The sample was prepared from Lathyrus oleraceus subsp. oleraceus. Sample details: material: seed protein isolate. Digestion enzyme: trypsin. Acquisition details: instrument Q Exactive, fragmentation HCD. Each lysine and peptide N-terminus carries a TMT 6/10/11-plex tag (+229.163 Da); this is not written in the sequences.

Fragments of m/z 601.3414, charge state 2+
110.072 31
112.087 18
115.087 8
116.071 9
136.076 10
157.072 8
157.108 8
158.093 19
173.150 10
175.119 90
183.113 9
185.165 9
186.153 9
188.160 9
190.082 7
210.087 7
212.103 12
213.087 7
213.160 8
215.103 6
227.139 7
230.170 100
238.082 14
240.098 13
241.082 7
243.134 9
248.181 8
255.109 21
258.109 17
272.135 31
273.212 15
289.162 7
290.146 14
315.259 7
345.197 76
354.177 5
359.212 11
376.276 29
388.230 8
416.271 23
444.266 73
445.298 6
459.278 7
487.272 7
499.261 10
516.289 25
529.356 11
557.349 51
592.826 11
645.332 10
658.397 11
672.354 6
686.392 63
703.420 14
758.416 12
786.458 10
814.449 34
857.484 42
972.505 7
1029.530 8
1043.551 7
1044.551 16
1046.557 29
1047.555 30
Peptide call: DVIEQVNR - 0.99
Modifications: only the fixed ones
Chemical formula: C48[13C]4H89N14[15N]O17
Cleavages seen: 7 of 7
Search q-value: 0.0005
Protein's organism: Pisum sativum
Measured neutral mass: 1200.668 Da
Order taken from the database: none
Matched peaks:
110.072 31 n/a
112.087 18 immonium R-NH3
115.087 8 n/a
116.071 9 n/a
136.076 10 n/a
157.072 8 n/a
157.108 8 y1-H2O
158.093 19 y1-NH3
173.150 10 n/a
175.119 90 y1
183.113 9 n/a
185.165 9 int. VI-CO
186.153 9 n/a
188.160 9 n/a
190.082 7 n/a
210.087 7 n/a
212.103 12 n/a
213.087 7 n/a
213.160 8 int. VI
215.103 6 n/a
227.139 7 n/a
230.170 100 cleaved tag
238.082 14 n/a
240.098 13 int. EQ-H2O
241.082 7 n/a
243.134 9 int. IE
248.181 8 n/a
255.109 21 n/a
258.109 17 int. EQ
272.135 31 y2-NH3
273.212 15 n/a
289.162 7 y2
290.146 14 n/a
315.259 7 n/a
345.197 76 b1
354.177 5 n/a
359.212 11 n/a
376.276 29 n/a
388.230 8 y3
416.271 23 a2
444.266 73 b2
445.298 6 n/a
459.278 7 n/a
487.272 7 n/a
499.261 10 y4-NH3
516.289 25 y4
529.356 11 a3
557.349 51 b3
592.826 11 precursor-NH3^2
645.332 10 y5
658.397 11 a4
672.354 6 n/a
686.392 63 b4
703.420 14 n/a
758.416 12 y6
786.458 10 a5
814.449 34 b5
857.484 42 y7
972.505 7 n/a
1029.530 8 n/a
1043.551 7 n/a
1044.551 16 n/a
1046.557 29 n/a
1047.555 30 n/a